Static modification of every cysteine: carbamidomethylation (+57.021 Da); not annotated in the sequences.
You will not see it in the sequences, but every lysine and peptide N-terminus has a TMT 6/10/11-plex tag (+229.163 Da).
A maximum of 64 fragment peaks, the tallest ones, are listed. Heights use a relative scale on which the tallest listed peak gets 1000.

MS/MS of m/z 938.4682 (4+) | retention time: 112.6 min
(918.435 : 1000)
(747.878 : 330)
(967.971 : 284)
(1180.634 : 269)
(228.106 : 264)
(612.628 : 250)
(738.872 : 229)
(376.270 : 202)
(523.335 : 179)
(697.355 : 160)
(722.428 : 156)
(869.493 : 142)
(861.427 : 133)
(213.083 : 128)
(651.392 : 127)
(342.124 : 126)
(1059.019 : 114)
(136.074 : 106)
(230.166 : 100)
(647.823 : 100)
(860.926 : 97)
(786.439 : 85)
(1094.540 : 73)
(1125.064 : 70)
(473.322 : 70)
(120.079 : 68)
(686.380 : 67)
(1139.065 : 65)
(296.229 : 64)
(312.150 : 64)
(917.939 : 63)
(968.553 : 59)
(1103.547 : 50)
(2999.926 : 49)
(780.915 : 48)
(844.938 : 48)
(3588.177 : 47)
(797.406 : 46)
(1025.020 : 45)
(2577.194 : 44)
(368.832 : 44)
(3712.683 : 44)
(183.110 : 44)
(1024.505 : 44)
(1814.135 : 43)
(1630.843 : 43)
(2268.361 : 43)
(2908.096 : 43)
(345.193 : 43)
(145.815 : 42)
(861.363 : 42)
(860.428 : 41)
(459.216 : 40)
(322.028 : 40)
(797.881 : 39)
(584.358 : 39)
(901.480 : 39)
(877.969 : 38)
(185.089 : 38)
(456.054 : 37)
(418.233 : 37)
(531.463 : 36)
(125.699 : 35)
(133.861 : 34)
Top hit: DLIDRHGEEVTPEDVLSAAMYPDVFAQFK, confident
Modifications: only the fixed ones
Chemical formula: C163[13C]8H262N38[15N]2O52S
Calculated mass: 3749.9017 Da
Precursor error: -15.4 ppm
Intensity explained: 74%
Bond coverage: 18 of 28
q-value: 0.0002
Observed mass: 3749.844 Da
Stretches of unproven order: L2-D4, R5-E9, P12-E13, S17-A18, M20-Y21, P22-D23
Annotation:
376.270,y(1)
523.335,y(2)
651.392,y(3)
722.428,y(4)
869.493,y(5)
968.553,y(6)
1180.634,y(8)
345.193,b(1)
686.380,b(4)
647.823,b(9)++
697.355,b(10)++
747.878,b(11)++
860.926,b(13)++
918.435,b(14)++
612.628,b(14)+++
967.971,b(15)++
1024.505,b(16)++
1103.547,b(18)++
1139.065,b(19)++
738.872,b(11)-H2O++
1059.019,b(17)-H2O++
1094.540,b(18)-H2O++
185.089,int(PD-CO)
213.083,int(PD)
312.150,int(PDV)
342.124,int(PED)
459.216,int(PDVF)
120.079,F immonium
136.074,Y immonium
230.166,tag ion
861.427,b(13)++ isotope

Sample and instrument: The material is from Mus musculus. The study tests whether sitagliptin, an antidiabetic drug, reduces L-dopa-induced dyskinesia in a mouse model of Parkinson's disease made by unilateral 6-OHDA lesion. Lesioned mice received L-dopa with vehicle or with sitagliptin for 11 days, and striatal proteomes were compared by TMT 11-plex labelling with high-pH fractionation. The sample: run type: fraction series; material: striatum; mixed conditions: vehicle + L-dopa and sitagliptin + L-dopa; fraction: fraction 03. The enzyme used for digestion was trypsin. Instrument: Orbitrap Exploris 240, HCD.